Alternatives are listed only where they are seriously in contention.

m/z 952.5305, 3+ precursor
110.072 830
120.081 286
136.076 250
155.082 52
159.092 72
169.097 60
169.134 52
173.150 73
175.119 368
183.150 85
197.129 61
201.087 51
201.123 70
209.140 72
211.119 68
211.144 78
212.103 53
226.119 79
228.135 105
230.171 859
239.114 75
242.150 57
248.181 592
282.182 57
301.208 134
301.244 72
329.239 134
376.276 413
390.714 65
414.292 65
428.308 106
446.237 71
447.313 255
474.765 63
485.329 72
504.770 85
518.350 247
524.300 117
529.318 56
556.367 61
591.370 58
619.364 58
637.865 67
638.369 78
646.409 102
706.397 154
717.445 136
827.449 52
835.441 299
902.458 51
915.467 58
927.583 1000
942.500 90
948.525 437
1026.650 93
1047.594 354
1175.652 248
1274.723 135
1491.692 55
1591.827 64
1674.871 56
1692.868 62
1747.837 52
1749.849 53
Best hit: [TMT6plex]-VVYDELVQVMGETHVPLAQAAK[TMT6plex]
Probability: 0.99
Modified residues: a TMT 6/10/11-plex tag on the N-terminus and a TMT 6/10/11-plex tag on K22 | Molecular formula: C123[13C]8H213N29[15N]2O37S | Explained intensity: 68% | Residues the ladder does not order: M10-E12, P16-L17
Peaks accounted for: y1 = 376.276 | y2 = 447.313 | y3 = 518.350 | y4 = 646.409 | y5 = 717.445 | y7 = 927.583 | y8 = 1026.650 | b1 = 329.239 | b2 = 428.308 | b3 = 591.370 | b4 = 706.397 | b5 = 835.441 | b6 = 948.525 | b7 = 1047.594 | b8 = 1175.652 | b9 = 1274.723 | b12 = 1591.827 | b13 = 1692.868 | b14++ = 915.467 | b13-H2O = 1674.871 | a1 = 301.244 | int(VP-CO) = 169.134 | int(PL-CO) = 183.150 | int(VP) = 197.129 | int(TH-CO) = 211.119 | int(PL) = 211.144 | int(VQ) = 228.135 | int(TH) = 239.114 | int(PLA) = 282.182 | immonium H = 110.072 | immonium Y = 136.076 | tag ion = 230.171

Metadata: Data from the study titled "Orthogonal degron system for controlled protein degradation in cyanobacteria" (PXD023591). The sample under study is from Synechococcus elongatus PCC 7942 = FACHB-805. Conditions of this sample: strain: PCC 7942; method: TMT labelling, nanoLC-MS/MS Q Exactive HF-X, HCD DDA; mixed conditions: uninduced, 2 h induced, 4 h induced degron system (3 replicates each). Digestion enzyme: trypsin.